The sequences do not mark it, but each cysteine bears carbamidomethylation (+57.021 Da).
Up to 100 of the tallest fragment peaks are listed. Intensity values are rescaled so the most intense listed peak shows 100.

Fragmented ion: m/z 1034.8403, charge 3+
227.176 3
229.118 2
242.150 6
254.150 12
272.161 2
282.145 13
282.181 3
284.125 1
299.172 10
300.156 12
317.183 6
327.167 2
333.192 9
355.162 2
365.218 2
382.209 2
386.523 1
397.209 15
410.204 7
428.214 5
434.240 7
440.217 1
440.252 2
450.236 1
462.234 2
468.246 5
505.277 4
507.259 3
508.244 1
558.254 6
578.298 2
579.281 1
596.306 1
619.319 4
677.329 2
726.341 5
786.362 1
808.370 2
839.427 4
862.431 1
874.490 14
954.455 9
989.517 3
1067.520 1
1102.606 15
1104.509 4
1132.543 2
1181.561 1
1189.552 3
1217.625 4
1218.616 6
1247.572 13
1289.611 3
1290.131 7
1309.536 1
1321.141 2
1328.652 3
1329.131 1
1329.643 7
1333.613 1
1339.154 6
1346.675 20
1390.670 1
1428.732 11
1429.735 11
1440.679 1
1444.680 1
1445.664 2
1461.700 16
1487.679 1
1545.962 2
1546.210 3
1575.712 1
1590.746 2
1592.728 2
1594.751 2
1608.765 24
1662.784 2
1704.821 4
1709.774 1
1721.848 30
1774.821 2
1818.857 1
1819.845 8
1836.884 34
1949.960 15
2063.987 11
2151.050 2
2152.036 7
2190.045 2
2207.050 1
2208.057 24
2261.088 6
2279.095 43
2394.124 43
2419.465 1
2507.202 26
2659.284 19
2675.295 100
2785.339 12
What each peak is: 333.192 (y2), 434.240 (y3), 505.277 (y4), 619.319 (y5), 874.490 (y7), 989.517 (y8), 1102.606 (y9), 1217.625 (y10), 1346.675 (y11), 1461.700 (y12), 1608.765 (y13), 1721.848 (y14), 1836.884 (y15), 1949.960 (y16), 2063.987 (y17), 2151.050 (y18), 2208.057 (y19), 2279.095 (y20), 2394.124 (y21), 2507.202 (y22), 2675.295 (y24), 300.156 (b3), 428.214 (b4), 596.306 (b6), 1328.652 (y11-H2O), 1329.643 (y11-NH3), 1444.680 (y12-NH3), 1590.746 (y13-H2O), 1704.821 (y14-NH3), 1818.857 (y15-H2O), 1819.845 (y15-NH3), 2190.045 (y19-H2O), 2261.088 (y20-H2O), 2785.339 (y25-H2O), 282.145 (b3-H2O), 410.204 (b4-H2O), 507.259 (b5-H2O), 508.244 (b5-NH3), 578.298 (b6-H2O), 579.281 (b6-NH3), 272.161 (a3), 229.118 (LD internal), 242.150 (LQ internal), 282.181 (PAL internal), 299.172 (GLQ internal), 397.209 (PALD internal), 468.246 (PALDA internal)
Ranked matches:
1. EGLQPALDAGSNIDLFDEDIDRVNATWK (near certain)
Modified residues: none
Elemental formula: C135H208N36O48
Calculated mass: 3101.4942 Da
Precursor error: +1.6 ppm
Share of listed intensity explained: 75%
Bond coverage: 22 of 27
Source protein: ABC transporter, solute-binding protein (FUT82_03720, A0A0B7H298)

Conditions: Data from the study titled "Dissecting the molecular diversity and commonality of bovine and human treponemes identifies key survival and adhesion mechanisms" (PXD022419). Sample details: organism: Treponema phagedenis; material: cell pellet. The sample was digested using trypsin. Instrument: Q Exactive.